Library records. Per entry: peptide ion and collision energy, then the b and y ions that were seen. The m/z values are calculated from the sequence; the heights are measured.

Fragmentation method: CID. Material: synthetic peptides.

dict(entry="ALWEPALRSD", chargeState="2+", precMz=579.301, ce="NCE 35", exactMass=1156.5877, m_z=[185.128, 221.077, 329.680, 371.208, 377.178, 469.266, 487.241, 490.262, 500.250, 512.782, 543.783, 561.299, 597.303, 658.352, 668.340, 781.424, 787.394, 937.525, 973.474], intensity=[0.02, 0.03, 0.03, 0.11, 0.09, 0.08, 0.42, 0.03, 0.37, 0.05, 0.03, 0.09, 0.01, 1.00, 0.02, 0.08, 0.22, 0.09, 0.13], ann=["b(2)", "y(2)", "y(6)²⁺", "b(3)", "y(3)", "b(8)²⁺", "y(8)²⁺", "y(4)", "b(4)", "b(9)²⁺", "y(9)²⁺", "y(5)", "b(5)", "y(6)", "b(6)", "b(7)", "y(7)", "b(8)", "y(8)"])

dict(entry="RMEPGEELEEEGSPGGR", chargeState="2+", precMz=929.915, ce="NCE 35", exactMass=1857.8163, m_z=[288.149, 289.162, 386.215, 417.191, 473.247, 530.268, 571.266, 580.265, 659.311, 673.297, 700.308, 721.823, 788.353, 829.351, 851.865, 917.396, 942.435, 1030.480, 1071.478, 1159.523, 1200.520, 1288.565, 1329.563, 1345.587, 1386.584, 1442.639, 1473.616, 1571.682, 1627.690, 1684.712, 1702.722], intensity=[0.06, 0.01, 0.14, 0.40, 0.04, 0.51, 0.04, 0.01, 0.35, 0.02, 0.28, 0.04, 0.34, 0.28, 0.01, 0.06, 0.06, 0.33, 0.43, 0.29, 0.39, 0.02, 0.51, 0.04, 0.09, 1.00, 0.27, 0.06, 0.02, 0.08, 0.14], ann=["b(2)", "y(3)", "y(4)", "b(3)", "y(5)", "y(6)", "b(5)", "y(11)²⁺", "y(7)", "y(13)²⁺", "b(6)", "y(14)²⁺", "y(8)", "b(7)", "y(16)²⁺", "y(9)", "b(8)", "y(10)", "b(9)", "y(11)", "b(10)", "y(12)", "b(11)", "y(13)", "b(12)", "y(14)", "b(13)", "y(15)", "b(15)", "b(16)", "y(16)"])

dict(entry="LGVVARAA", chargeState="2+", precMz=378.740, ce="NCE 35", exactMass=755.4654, m_z=[161.092, 171.113, 270.181, 293.687, 298.698, 317.193, 322.198, 334.216, 369.250, 388.230, 440.287, 487.299, 586.367, 596.388, 643.389, 667.425], intensity=[0.02, 0.16, 0.43, 0.32, 0.05, 0.12, 0.05, 0.16, 0.61, 0.62, 0.06, 1.00, 0.27, 0.06, 0.19, 0.03], ann=["y(2)", "b(2)", "b(3)", "y(6)²⁺", "b(6)²⁺", "y(3)", "y(7)²⁺", "b(7)²⁺", "b(4)", "y(4)", "b(5)", "y(5)", "y(6)", "b(6)", "y(7)", "b(7)"])

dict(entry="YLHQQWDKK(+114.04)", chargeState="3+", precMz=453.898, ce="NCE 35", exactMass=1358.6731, m_z=[131.081, 195.129, 252.642, 261.156, 271.640, 277.155, 335.669, 345.682, 389.251, 409.711, 414.214, 473.741, 486.222, 504.278, 542.272, 550.270, 598.812, 670.331, 690.357, 818.416, 856.410, 971.437], intensity=[0.01, 0.06, 0.02, 0.09, 0.05, 0.12, 0.20, 0.10, 1.00, 0.68, 0.57, 0.11, 0.71, 0.76, 0.82, 0.13, 0.56, 0.15, 0.41, 0.02, 0.02, 0.06], ann=["y(1)²⁺", "y(2)²⁺", "y(3)²⁺", "y(1)", "b(4)²⁺", "b(2)", "b(5)²⁺", "y(4)²⁺", "y(2)", "y(5)²⁺", "b(3)", "y(6)²⁺", "b(7)²⁺", "y(3)", "b(4)", "b(8)²⁺", "y(8)²⁺", "b(5)", "y(4)", "y(5)", "b(6)", "b(7)"])

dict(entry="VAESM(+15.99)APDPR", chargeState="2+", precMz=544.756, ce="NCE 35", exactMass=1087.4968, m_z=[171.113, 175.119, 272.172, 300.155, 387.199, 459.703, 484.251, 495.221, 534.223, 555.289, 605.260, 702.324, 789.356, 817.340, 918.399], intensity=[0.02, 0.04, 0.97, 0.02, 0.03, 0.07, 0.15, 0.05, 0.07, 0.09, 0.17, 0.05, 0.09, 1.00, 0.08], ann=["b(2)", "y(1)", "y(2)", "b(3)", "y(3)", "y(8)²⁺", "y(4)", "y(9)²⁺", "b(5)", "y(5)", "b(6)", "y(6)", "y(7)", "b(8)", "y(8)"])

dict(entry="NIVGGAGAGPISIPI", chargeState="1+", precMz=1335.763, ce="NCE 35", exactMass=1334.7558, m_z=[639.408, 640.341, 696.429, 697.363, 794.416, 824.488, 895.525, 907.500, 952.546, 994.532, 1009.568, 1107.616, 1108.636, 1204.668], intensity=[0.03, 0.02, 0.02, 0.03, 0.01, 0.02, 0.02, 0.12, 0.01, 0.08, 0.05, 1.00, 0.08, 0.02], ann=["y(6)", "b(8)", "y(7)", "b(9)", "b(10)", "y(9)", "y(10)", "b(11)", "y(11)", "b(12)", "y(12)", "b(13)", "y(13)", "b(14)"])

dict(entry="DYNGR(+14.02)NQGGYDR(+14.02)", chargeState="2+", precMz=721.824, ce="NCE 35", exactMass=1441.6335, m_z=[304.162, 450.162, 488.715, 524.246, 525.757, 581.268, 582.779, 620.279, 627.760, 664.311, 709.326, 734.322, 823.369, 862.380, 919.402, 976.423, 1139.486, 1254.513], intensity=[0.01, 0.01, 0.06, 0.02, 0.04, 0.07, 0.05, 0.03, 0.03, 1.00, 0.05, 0.01, 0.12, 0.03, 0.02, 0.05, 0.08, 0.33], ann=["y(2)", "b(4)", "b(9)²⁺", "y(4)", "y(9)²⁺", "y(5)", "y(10)²⁺", "b(5)", "b(11)²⁺", "y(11)²⁺", "y(6)", "b(6)", "y(7)", "b(7)", "b(8)", "b(9)", "b(10)", "b(11)"])

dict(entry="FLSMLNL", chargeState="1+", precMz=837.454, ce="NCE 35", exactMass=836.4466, m_z=[246.145, 261.160, 348.192, 359.229, 479.232, 490.269, 577.301, 592.316, 690.385, 706.359], intensity=[0.01, 0.03, 0.09, 0.13, 0.33, 0.09, 0.24, 1.00, 0.04, 0.68], ann=["y(2)", "b(2)", "b(3)", "y(3)", "b(4)", "y(4)", "y(5)", "b(5)", "y(6)", "b(6)"])

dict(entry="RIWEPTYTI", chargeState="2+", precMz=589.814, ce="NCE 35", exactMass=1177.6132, m_z=[233.150, 270.192, 396.213, 456.272, 473.743, 524.267, 585.314, 723.356, 783.415, 909.435, 946.478, 1047.526], intensity=[0.19, 0.01, 0.05, 0.10, 0.07, 1.00, 0.04, 0.04, 0.08, 0.02, 0.43, 0.12], ann=["y(2)", "b(2)", "y(3)", "b(3)", "b(7)²⁺", "b(8)²⁺", "b(4)", "y(6)", "b(6)", "y(7)", "b(7)", "b(8)"])

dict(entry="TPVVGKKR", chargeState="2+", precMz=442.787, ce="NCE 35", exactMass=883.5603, m_z=[175.119, 199.108, 244.669, 294.203, 298.176, 303.214, 343.737, 355.732, 392.264, 397.245, 431.309, 454.266, 488.330, 582.361, 587.399, 686.467, 710.456, 783.520], intensity=[0.23, 0.13, 0.02, 0.06, 0.31, 0.10, 0.55, 0.02, 1.00, 0.21, 0.18, 0.02, 0.80, 0.08, 0.68, 0.32, 0.13, 0.02], ann=["y(1)", "b(2)", "y(4)²⁺", "y(5)²⁺", "b(3)", "y(2)", "y(6)²⁺", "b(7)²⁺", "y(7)²⁺", "b(4)", "y(3)", "b(5)", "y(4)", "b(6)", "y(5)", "y(6)", "b(7)", "y(7)"])

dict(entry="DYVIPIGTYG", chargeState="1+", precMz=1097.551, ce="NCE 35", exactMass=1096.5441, m_z=[378.166, 491.250, 588.303, 607.309, 701.387, 720.393, 758.408, 819.461, 859.456, 1022.519], intensity=[0.02, 0.03, 0.02, 1.00, 0.05, 0.12, 0.05, 0.02, 0.19, 0.55], ann=["b(3)", "b(4)", "b(5)", "y(6)", "b(6)", "y(7)", "b(7)", "y(8)", "b(8)", "b(9)"])

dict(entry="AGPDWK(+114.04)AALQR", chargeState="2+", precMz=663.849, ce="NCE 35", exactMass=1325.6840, m_z=[303.178, 341.146, 385.185, 416.262, 456.222, 487.299, 493.780, 527.225, 551.294, 558.336, 576.793, 599.820, 628.331, 769.363, 800.474, 840.400, 911.437, 986.553, 1024.521, 1101.580, 1152.580, 1198.633], intensity=[0.11, 0.06, 0.02, 0.23, 0.03, 0.29, 0.18, 0.11, 0.03, 0.57, 0.03, 1.00, 0.22, 0.33, 0.35, 0.15, 0.17, 0.25, 0.15, 0.05, 0.12, 0.03], ann=["y(2)", "b(4)", "b(6)²⁺", "y(3)", "b(8)²⁺", "y(4)", "y(7)²⁺", "b(5)", "y(8)²⁺", "y(5)", "b(10)²⁺", "y(9)²⁺", "y(10)²⁺", "b(6)", "y(6)", "b(7)", "b(8)", "y(7)", "b(9)", "y(8)", "b(10)", "y(9)"])

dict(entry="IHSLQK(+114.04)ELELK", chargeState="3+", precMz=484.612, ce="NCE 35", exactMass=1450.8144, m_z=[147.113, 226.137, 251.150, 251.665, 260.197, 290.166, 338.182, 389.239, 411.235, 437.256, 451.266, 475.756, 501.285, 502.324, 532.298, 557.827, 579.325, 596.820, 601.343, 631.366, 653.362, 669.872, 821.463, 873.504, 950.505, 1001.563], intensity=[0.07, 0.01, 0.42, 0.07, 0.75, 0.06, 0.09, 0.28, 0.41, 0.55, 0.10, 0.39, 0.07, 0.48, 0.19, 0.10, 0.52, 0.88, 1.00, 0.59, 0.20, 0.70, 0.04, 0.14, 0.03, 0.01], ann=["y(1)", "b(4)²⁺", "b(2)", "y(4)²⁺", "y(2)", "b(5)²⁺", "b(3)", "y(3)", "b(6)²⁺", "y(6)²⁺", "b(4)", "b(7)²⁺", "y(7)²⁺", "y(4)", "b(8)²⁺", "y(8)²⁺", "b(5)", "b(9)²⁺", "y(9)²⁺", "y(5)", "b(10)²⁺", "y(10)²⁺", "b(6)", "y(6)", "b(7)", "y(7)"])

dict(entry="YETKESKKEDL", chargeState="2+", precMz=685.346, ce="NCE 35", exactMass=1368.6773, m_z=[247.129, 293.113, 376.171, 394.161, 488.769, 497.764, 504.266, 522.256, 539.293, 562.285, 603.814, 619.799, 632.361, 651.298, 719.393, 738.330, 848.436, 866.425, 976.531, 994.520, 1077.579, 1123.563], intensity=[0.02, 0.09, 0.03, 0.06, 0.04, 0.04, 0.18, 0.03, 0.79, 0.31, 0.04, 1.00, 0.10, 0.12, 0.19, 0.05, 0.26, 0.13, 0.14, 0.13, 0.16, 0.02], ann=["y(2)", "b(2)", "y(3)", "b(3)", "y(8)²⁺", "b(8)²⁺", "y(4)", "b(4)", "y(9)²⁺", "b(9)²⁺", "y(10)²⁺", "b(10)²⁺", "y(5)", "b(5)", "y(6)", "b(6)", "y(7)", "b(7)", "y(8)", "b(8)", "y(9)", "b(9)"])